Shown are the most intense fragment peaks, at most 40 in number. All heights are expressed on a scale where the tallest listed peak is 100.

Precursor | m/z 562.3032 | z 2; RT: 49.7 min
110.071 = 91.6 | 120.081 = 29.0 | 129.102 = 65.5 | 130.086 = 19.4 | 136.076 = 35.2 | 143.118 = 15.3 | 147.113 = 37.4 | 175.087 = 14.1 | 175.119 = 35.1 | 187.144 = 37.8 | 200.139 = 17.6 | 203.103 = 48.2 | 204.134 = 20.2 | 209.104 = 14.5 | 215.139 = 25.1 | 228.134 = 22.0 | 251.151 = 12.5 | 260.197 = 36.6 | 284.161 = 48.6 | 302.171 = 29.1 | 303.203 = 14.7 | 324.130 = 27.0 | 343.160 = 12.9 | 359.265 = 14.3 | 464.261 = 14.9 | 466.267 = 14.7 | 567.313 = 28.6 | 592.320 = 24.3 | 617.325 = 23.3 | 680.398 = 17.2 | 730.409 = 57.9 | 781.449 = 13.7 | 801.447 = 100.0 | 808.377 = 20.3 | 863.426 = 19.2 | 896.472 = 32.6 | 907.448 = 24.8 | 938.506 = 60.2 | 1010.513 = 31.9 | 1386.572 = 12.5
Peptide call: INDTITYVGK (99%)
Formula: C50H82N12O17
Explained intensity: 35%
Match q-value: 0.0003
Ions assigned:
147.113,y1
204.134,y2
303.203,y3
466.267,y4
567.313,y5
284.161,y5++
680.398,y6
781.449,y7
896.472,y8
1010.513,y9
228.134,b2
343.160,b3
129.102,y1-H2O
130.086,y1-NH3
200.139,a2
136.076,imm(Y)

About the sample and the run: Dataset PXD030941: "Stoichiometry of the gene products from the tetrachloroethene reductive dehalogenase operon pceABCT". Peptides were generated by digestion with trypsin. Recorded on Orbitrap Exploris 480.